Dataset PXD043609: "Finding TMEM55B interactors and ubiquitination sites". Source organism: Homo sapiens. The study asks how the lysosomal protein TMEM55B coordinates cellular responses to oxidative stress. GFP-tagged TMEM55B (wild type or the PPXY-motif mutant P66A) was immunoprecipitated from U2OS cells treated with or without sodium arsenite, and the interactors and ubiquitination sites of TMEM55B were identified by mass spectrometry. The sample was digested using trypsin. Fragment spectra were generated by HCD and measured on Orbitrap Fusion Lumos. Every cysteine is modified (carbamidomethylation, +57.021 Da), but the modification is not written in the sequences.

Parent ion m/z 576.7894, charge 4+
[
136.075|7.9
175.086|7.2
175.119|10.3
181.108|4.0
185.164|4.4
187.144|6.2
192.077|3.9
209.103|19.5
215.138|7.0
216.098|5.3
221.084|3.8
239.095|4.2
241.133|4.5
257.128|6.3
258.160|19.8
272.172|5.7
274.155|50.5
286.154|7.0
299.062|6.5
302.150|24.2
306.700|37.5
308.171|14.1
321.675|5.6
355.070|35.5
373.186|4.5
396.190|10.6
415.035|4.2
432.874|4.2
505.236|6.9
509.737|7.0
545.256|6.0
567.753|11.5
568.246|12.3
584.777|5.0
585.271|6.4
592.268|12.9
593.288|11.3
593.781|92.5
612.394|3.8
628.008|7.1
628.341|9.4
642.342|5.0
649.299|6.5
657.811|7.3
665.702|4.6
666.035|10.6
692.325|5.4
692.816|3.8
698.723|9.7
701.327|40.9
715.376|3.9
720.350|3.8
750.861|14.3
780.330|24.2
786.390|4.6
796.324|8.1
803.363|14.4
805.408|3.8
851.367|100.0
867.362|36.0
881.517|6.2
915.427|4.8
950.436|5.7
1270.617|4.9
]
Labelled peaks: y1+ = 175.119, y5+ = 642.342, y5++ = 321.675, y9++ = 509.737, y10++ = 545.256, y11++ = 593.781, y11+++ = 396.190, y12++ = 657.811, y13++ = 701.327, y14++ = 750.861, y18++ = 915.427, b2+ = 215.138, y11-H2O++ = 584.777, y11-NH3++ = 585.271, y12-NH3++ = 649.299, y13-H2O++ = 692.325, y13-NH3++ = 692.816, b6-H2O+ = 628.341, b7-H2O+ = 715.376, a2+ = 187.144
Peptide call: LTIFGNSAVSQPASSSN(deam)HSSRR (confidence 95%)
Mods: deamidation on N17 | Formula: C95H154N32O35 | Calculated monoisotopic mass: 2303.1254 Da | Mass error: +1.3 ppm | Share of listed intensity explained: 31% | Protein match: E3 ubiquitin-protein ligase NEDD4 (NEDD4, P46934) | Observed mass: 2303.128 Da